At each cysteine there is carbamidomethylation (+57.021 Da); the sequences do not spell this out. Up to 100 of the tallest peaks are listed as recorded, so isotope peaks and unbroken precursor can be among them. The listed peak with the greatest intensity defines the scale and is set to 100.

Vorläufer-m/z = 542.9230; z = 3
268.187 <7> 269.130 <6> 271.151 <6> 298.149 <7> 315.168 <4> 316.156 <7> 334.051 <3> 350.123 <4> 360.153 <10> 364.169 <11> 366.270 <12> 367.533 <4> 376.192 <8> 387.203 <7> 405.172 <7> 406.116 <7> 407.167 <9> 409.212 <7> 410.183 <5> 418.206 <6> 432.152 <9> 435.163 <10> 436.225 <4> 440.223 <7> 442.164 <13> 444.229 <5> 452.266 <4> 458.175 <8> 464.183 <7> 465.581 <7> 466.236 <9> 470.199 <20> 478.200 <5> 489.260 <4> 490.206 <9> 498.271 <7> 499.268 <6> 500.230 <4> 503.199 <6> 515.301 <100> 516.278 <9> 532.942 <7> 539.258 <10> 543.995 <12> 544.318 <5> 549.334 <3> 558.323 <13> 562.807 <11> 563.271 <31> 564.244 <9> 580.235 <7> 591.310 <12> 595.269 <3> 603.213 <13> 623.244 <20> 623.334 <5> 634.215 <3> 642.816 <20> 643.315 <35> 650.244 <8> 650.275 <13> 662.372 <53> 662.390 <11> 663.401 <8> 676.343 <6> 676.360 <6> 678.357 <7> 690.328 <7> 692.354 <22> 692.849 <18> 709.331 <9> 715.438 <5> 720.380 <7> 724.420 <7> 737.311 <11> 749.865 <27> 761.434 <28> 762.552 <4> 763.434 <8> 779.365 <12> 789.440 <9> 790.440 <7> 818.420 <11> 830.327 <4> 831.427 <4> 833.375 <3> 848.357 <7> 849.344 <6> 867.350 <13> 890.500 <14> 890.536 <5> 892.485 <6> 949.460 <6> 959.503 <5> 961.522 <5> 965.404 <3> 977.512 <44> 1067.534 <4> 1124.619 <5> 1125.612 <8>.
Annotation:
- 316.156: int. SEV
- 376.192: int. EVF
- 489.260: y8++
- 498.271: y4-NH3
- 503.199: b5
- 515.301: y4
- 562.807: y9++
- 642.816: y10++
- 650.275: b6
- 662.372: y5
- 692.354: y11++
- 737.311: b7
- 749.865: y12++
- 761.434: y6
- 890.500: y7
- 959.503: y8-H2O
- 965.404: b9
- 977.512: y8
Ranking:
1. AGDVCFSEVFPDRK | 99%
Calculated monoisotopic mass: 1625.7508 Da; Intensity explained: 36%; Cleavages seen: 9 of 13; Measured neutral mass: 1625.747 Da; Order taken from the database: A1-G2, P11-K14

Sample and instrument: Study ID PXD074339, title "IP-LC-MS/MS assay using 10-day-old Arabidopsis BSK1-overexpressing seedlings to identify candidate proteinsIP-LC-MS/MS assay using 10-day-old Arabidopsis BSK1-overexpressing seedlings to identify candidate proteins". The sample originates from Arabidopsis thaliana. Peptides were generated by digestion with trypsin. Instrument = timsTOF Pro; fragmentation = CID.